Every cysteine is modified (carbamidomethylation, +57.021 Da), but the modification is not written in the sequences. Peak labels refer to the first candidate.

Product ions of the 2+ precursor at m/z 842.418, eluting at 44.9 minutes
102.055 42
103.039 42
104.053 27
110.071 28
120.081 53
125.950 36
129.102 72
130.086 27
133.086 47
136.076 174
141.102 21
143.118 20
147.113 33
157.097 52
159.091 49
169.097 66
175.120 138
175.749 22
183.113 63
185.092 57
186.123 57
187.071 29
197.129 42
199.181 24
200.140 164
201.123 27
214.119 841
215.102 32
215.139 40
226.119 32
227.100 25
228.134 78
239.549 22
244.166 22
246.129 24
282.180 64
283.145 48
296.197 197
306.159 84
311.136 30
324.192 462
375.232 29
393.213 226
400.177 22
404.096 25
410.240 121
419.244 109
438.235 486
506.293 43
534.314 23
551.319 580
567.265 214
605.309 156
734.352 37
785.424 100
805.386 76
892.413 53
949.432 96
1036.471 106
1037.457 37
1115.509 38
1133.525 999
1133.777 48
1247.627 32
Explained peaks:
175.120: y1
306.159: y2
419.244: y3
605.309: y5
734.352: y6
805.386: y7
892.413: y8
949.432: y9
1036.471: y10
1133.525: y11
567.265: y11^2+
324.192: b3
438.235: b4
551.319: b5
1115.509: y11-H2O
197.129: a2
296.197: a3
410.240: a4
157.097: int. PS-CO
185.092: int. PS
186.123: int. VN-CO
187.071: int. EG
200.140: int. NL-CO
214.119: int. VN
228.134: int. NL
102.055: imm E
104.053: imm M
Best candidate: (-17.03)-QLVNLPSGSAEGEIMR [99%]
Calculated mass: 1682.8298 Da | Bonds covered: 12 of 15 | From protein: Complement C5 isoform X1 (c5, A0A1S3PRG9)

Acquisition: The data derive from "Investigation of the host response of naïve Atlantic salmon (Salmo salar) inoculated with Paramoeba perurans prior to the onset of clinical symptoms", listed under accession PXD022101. The sample was sourced from Salmo salar. The digest was prepared with trypsin. Setup: Q Exactive, HCD.